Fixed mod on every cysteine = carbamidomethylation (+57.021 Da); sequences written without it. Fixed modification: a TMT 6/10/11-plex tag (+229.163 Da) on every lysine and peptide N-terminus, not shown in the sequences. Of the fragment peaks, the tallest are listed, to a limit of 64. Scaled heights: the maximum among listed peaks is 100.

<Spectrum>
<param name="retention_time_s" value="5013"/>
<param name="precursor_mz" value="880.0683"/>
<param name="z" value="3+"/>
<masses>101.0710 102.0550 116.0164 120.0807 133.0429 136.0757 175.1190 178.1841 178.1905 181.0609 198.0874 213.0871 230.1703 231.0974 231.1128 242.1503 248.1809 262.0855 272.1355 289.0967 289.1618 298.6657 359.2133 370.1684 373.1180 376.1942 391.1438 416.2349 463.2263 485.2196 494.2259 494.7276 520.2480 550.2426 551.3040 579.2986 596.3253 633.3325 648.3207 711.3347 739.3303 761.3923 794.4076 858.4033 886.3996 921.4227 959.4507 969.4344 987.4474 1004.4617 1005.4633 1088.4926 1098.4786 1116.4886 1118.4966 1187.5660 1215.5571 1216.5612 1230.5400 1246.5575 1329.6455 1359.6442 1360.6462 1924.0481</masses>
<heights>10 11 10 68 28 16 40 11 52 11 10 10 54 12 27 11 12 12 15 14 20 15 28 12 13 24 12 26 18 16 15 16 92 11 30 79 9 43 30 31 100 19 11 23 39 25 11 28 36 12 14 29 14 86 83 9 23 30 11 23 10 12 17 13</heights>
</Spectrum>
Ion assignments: 175.12 is y1+ +R; 289.16 is y2+ +N; 376.19 is y3+ +S; 463.23 is y4+ +S; 520.25 is y5+ +G; 633.33 is y6+ +I; 761.39 is y7+ +Q; 921.42 is y8+ +C; 359.21 is b1+ +E; 416.23 is b2+ +G; 579.30 is b3+ +Y; 739.33 is b4+ +C; 886.40 is b5+ +F; 987.45 is b6+ +T; 1116.49 is b7+ +E; 1215.56 is b8+ +V; 272.14 is y2-NH3+; 1004.46 is y9-CH4SO+; 1118.50 is y10-CH4SO+; 1246.56 is y11-CH4SO+; 1359.64 is y12-CH4SO+; 969.43 is b6-H2O+; 1098.48 is b7-H2O+; 551.30 is a3+; 711.33 is a4+; 858.40 is a5+; 959.45 is a6+; 1088.49 is a7+; 1187.57 is a8+; 213.09 is internal TE-H2O; 231.10 is internal TE; 242.15 is internal LQ; 262.09 is internal NM[+15.9949]; 289.10 is internal CQ; 101.07 is immonium Q; 102.06 is immonium E; 120.08 is immonium F; 133.04 is immonium C(cam); 136.08 is immonium Y; 230.17 is cleaved tag; 1005.46 is y9-CH4SO+ isotope; 1216.56 is b8+ isotope; 1360.65 is y12-CH4SO+ isotope
Assignment: EGYCFTEVLQNM[+15.9949]CQIGSSNR, probability 99%
PTMs: oxidation on M12; Precursor mass error: +0.2 ppm; Bonds covered: 16 of 19; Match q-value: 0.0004; From protein: Fibrillin-1 (FBN1, P35555); Taxon: Homo sapiens; Measured neutral mass: 2637.183 Da; Stretches of unproven order: L9-M12

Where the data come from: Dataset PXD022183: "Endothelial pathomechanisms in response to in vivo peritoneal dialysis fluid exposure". Sample: Homo sapiens. The enzyme used for digestion was trypsin. Spectra were recorded on Q Exactive using HCD fragmentation.